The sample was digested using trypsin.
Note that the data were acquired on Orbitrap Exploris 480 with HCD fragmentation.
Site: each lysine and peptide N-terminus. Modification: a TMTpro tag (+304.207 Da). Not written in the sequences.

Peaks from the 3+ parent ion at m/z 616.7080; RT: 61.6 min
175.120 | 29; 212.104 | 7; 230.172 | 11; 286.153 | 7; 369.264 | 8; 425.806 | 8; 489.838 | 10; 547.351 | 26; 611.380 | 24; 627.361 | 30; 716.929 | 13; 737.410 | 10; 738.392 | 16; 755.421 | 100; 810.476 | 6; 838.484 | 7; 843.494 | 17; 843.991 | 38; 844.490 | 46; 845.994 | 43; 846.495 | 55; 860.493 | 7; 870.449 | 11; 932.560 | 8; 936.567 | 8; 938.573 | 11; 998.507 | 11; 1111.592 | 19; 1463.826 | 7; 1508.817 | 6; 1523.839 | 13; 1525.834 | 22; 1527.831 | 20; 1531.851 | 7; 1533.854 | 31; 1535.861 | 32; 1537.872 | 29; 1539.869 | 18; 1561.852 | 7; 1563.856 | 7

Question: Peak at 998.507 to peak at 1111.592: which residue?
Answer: A difference of 113.085 is observed; it matches leucine or isoleucine (L/I), residue mass 113.084.

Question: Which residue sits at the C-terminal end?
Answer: Arginine, R.

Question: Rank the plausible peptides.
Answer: {"KLQDQPNIQR": "99%"}

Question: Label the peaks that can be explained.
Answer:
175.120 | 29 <y1>; 212.104 | 7 <unassigned>; 230.172 | 11 <unassigned>; 286.153 | 7 <y2-NH3>; 369.264 | 8 <b1^2>; 425.806 | 8 <b2^2>; 489.838 | 10 <b3^2>; 547.351 | 26 <b4^2>; 611.380 | 24 <b5^2>; 627.361 | 30 <y5>; 716.929 | 13 <b7^2>; 737.410 | 10 <unassigned>; 738.392 | 16 <y6-NH3>; 755.421 | 100 <y6>; 810.476 | 6 <unassigned>; 838.484 | 7 <unassigned>; 843.494 | 17 <unassigned>; 843.991 | 38 <unassigned>; 844.490 | 46 <unassigned>; 845.994 | 43 <unassigned>; 846.495 | 55 <unassigned>; 860.493 | 7 <unassigned>; 870.449 | 11 <y7>; 932.560 | 8 <unassigned>; 936.567 | 8 <unassigned>; 938.573 | 11 <unassigned>; 998.507 | 11 <y8>; 1111.592 | 19 <y9>; 1463.826 | 7 <unassigned>; 1508.817 | 6 <unassigned>; 1523.839 | 13 <unassigned>; 1525.834 | 22 <unassigned>; 1527.831 | 20 <unassigned>; 1531.851 | 7 <unassigned>; 1533.854 | 31 <unassigned>; 1535.861 | 32 <unassigned>; 1537.872 | 29 <unassigned>; 1539.869 | 18 <unassigned>; 1561.852 | 7 <unassigned>; 1563.856 | 7 <unassigned>